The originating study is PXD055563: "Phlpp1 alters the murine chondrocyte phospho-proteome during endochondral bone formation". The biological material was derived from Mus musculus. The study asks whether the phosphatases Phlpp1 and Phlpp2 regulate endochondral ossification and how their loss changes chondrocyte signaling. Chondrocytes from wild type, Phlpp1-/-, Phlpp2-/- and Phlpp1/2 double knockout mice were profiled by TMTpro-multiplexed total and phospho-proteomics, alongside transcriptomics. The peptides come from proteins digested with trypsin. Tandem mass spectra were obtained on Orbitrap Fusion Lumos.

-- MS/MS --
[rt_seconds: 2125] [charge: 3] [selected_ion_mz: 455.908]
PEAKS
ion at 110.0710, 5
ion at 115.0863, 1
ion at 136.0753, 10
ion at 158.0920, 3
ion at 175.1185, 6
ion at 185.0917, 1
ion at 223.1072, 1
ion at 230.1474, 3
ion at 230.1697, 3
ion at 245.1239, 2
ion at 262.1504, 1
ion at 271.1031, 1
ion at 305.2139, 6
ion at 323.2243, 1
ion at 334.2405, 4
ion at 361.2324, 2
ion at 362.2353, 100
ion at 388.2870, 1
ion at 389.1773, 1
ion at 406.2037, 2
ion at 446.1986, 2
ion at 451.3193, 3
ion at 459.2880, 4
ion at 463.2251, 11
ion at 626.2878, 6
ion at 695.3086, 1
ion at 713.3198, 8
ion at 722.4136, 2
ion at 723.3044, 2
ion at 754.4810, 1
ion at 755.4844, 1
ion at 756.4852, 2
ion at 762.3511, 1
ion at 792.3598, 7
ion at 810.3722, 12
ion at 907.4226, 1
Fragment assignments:
mz,ion
175.1185,y1 +R
262.1504,y2 +S
406.2037,y4 +GS
463.2251,y5 +G
626.2878,y6 +Y
713.3198,y7 +S
810.3722,y8 +P
907.4226,y9 +P
362.2353,b1 +[+304.2071]-G
459.2880,b2 +P
158.0920,y1-NH3
245.1239,y2-NH3
389.1773,y4-NH3
446.1986,y5-NH3
695.3086,y7-H2O
792.3598,y8-H2O
722.4136,b5-H2O
334.2405,a1
185.0917,int(PS)
136.0753,Imm-Y
305.2139,tag ion
ID: [+304.2071]-GPPPSYGGSSR
Estimated probability: 99%
Mods: a TMTpro tag on the N-terminus | Monoisotopic mass: 1364.7009 Da | Share of listed intensity explained: 87% | Backbone bonds with an ion: 9 of 10 | Neutral mass: 1364.702 Da | Stretches of unproven order: G8-S9